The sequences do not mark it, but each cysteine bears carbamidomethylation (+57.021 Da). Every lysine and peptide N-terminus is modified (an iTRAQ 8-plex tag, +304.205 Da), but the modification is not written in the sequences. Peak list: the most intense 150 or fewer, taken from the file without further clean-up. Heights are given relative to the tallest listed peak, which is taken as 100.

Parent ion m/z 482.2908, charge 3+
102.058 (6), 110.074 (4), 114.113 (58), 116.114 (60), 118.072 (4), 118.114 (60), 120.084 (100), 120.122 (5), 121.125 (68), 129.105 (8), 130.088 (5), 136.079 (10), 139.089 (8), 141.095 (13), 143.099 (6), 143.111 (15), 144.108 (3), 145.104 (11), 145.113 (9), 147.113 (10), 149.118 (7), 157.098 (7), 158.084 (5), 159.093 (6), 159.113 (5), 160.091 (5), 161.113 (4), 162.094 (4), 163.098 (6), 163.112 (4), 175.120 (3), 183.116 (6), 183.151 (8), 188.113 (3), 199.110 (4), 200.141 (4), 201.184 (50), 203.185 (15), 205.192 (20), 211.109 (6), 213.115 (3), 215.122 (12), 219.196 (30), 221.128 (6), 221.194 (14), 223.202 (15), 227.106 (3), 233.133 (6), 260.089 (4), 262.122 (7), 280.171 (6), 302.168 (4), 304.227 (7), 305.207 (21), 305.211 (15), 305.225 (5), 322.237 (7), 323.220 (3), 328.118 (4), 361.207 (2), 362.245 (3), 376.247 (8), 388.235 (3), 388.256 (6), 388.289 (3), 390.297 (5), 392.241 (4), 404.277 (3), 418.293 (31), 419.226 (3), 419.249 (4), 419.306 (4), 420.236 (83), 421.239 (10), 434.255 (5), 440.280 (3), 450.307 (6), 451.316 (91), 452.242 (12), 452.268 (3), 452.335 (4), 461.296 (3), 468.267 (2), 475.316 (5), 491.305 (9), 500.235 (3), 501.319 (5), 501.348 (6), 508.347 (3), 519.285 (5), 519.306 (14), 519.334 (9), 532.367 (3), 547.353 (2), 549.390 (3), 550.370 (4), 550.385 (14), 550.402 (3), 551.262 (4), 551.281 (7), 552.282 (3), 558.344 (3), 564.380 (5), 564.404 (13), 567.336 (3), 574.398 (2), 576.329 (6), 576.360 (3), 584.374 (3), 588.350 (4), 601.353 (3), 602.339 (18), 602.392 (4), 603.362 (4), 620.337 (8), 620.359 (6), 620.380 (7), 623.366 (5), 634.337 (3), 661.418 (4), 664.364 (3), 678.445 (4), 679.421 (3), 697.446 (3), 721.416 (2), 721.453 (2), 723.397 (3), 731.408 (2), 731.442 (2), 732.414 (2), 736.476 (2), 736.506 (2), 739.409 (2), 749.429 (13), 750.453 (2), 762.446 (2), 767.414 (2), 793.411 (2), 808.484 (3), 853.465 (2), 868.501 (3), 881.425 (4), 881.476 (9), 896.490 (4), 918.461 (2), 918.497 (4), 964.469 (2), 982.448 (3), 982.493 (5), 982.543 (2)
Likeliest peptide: DVTFNLK (confidence 0.99)
Mods: only the fixed ones
Formula: C52[13C]14H109N15[15N]2O18
Calculated mass: 1443.8547 Da
Bond coverage: 6 of 6
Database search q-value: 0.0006
Source protein: Oxysterol-binding protein (OSBPL9, A0ABI7Y012)
Location: 561-567
Protein's organism: Felis catus
Neutral mass: 1443.851 Da
Stretches of unproven order: none
Fragment ions: y1 451.32; y2 564.40; y3 678.45; b1 420.24; b2 519.31; b3 620.36; b4 767.41; b5 881.48; y3-NH3 661.42; y4-NH3 808.48; b3-H2O 602.34; a1 392.24; a2 491.31; intact tag 305.21; reporter ion 114.11; reporter ion 116.11; reporter ion 118.11; reporter ion 120.12; b1 isotope 421.24

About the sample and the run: Organism: Felis catus. Recorded for this sample: time: 7 days post-infection. Digest: trypsin. Tandem mass spectra were obtained on TripleTOF 5600.